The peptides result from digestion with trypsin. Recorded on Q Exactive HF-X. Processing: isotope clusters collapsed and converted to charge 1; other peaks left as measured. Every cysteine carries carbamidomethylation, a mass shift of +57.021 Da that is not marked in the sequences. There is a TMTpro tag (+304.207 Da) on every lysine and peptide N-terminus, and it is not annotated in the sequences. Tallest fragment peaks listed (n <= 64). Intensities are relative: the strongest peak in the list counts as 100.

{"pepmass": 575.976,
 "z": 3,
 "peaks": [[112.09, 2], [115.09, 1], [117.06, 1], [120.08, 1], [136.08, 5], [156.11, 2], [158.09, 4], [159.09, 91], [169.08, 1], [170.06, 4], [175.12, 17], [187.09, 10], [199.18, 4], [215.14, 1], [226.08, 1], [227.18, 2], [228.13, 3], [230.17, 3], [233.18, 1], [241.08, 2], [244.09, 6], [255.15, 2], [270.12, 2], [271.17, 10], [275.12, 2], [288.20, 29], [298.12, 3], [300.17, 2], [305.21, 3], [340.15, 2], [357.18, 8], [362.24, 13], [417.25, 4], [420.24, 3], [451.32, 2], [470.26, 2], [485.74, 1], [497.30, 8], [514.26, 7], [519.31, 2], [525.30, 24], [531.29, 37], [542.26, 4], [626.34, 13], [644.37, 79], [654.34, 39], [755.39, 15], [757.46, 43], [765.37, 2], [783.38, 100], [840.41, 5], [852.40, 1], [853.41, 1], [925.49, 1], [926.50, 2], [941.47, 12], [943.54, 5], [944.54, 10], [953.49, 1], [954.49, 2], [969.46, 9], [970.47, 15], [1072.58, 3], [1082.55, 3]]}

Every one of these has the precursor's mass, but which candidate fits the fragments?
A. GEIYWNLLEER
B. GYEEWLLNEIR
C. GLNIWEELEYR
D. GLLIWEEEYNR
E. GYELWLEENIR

B

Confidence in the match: very strong, 99%
Identified fragments: 783.38 b4, 159.09 imm W, 644.37 y5, 757.46 y6, 654.34 b3, 531.29 y4, 288.20 y2, 525.30 b2, 175.12 y1, 755.39 a4, 362.24 b1, 626.34 a3, 941.47 a5, 271.17 y2-NH3, 969.46 b5, 357.18 internal LNE, 497.30 a2, 514.26 y4-NH3, 244.09 internal NE, 943.54 y7, 136.08 imm Y, 158.09 y1-NH3, 199.18 internal LL-CO, 417.25 y3, 305.21 whole tag, 228.13 internal LN, 1072.58 y8, 1082.55 b6, 765.37 b4-H2O, 470.26 internal LLNE, 300.17 internal WL, 227.18 internal LL, 112.09 imm R-NH3, 226.08 internal NE-H2O